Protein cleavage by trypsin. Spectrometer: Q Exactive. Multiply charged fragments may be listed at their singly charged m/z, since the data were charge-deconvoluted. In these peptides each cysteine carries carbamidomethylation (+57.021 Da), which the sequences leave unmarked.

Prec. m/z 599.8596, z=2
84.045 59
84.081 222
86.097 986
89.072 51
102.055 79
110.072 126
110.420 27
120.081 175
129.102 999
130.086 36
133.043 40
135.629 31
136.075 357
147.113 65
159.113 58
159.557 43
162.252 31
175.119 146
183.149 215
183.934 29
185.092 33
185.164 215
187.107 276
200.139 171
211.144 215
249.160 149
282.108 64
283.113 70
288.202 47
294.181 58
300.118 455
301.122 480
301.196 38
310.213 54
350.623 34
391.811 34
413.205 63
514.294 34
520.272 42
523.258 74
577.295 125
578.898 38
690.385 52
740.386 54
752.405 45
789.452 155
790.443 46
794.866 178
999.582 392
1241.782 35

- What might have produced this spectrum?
  AKPLVLGPEFK (highly likely)

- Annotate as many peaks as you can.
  [(129.102, "y1-18"), (86.097, "L/I immonium"), (999.582, "y9"), (84.081, "K-17 immonium"), (120.081, "F immonium"), (200.139, "b2"), (789.452, "y7"), (577.295, "y5"), (102.055, "E immonium"), (147.113, "y1"), (84.045, "E-18 immonium"), (294.181, "y2"), (310.213, "int. PLV"), (690.385, "y6"), (520.272, "y4"), (130.086, "y1-17")]